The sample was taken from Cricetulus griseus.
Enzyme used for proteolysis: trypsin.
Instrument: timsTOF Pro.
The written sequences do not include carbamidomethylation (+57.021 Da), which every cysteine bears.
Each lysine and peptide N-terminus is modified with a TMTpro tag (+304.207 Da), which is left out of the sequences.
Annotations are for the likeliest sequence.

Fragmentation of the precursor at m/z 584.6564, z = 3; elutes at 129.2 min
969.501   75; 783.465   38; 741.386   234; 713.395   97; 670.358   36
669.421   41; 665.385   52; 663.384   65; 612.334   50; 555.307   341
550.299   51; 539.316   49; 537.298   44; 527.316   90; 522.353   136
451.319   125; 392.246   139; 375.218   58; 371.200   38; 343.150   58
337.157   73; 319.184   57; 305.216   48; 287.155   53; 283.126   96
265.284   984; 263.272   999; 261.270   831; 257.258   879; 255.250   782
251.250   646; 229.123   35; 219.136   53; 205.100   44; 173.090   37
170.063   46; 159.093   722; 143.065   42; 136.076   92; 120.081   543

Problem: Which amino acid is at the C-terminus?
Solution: Lysine, K.

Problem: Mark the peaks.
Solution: immonium F (120.081); immonium Y (136.076); immonium W (159.093); b1+ (392.246); y1+ (451.319); y2+ (522.353); a2+ (527.316); b2-H2O+ (537.298); b2+ (555.307); y3+ (669.421); a3+ (713.395); b3+ (741.386); y4+ (783.465); b5+ (969.501)

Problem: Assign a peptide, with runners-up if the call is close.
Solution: SYWLDNFAK
Assignment confidence: high, 99%

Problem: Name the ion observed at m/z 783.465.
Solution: The peak at m/z 783.465 belongs to y4+, i.e. the last 4 residues (NFAK), charge 1+.

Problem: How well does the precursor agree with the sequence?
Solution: The error is -3.8 ppm, given a calculated m/z of 584.6586.

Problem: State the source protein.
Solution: Mitochondrial adenyl nucleotide antiporter SLC25A24 (Slc25a24, A0A8C2MCZ0), residues 368 to 376; it is shared, with other genes numbering 1.

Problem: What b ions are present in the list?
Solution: b1, b2, b3 and b5.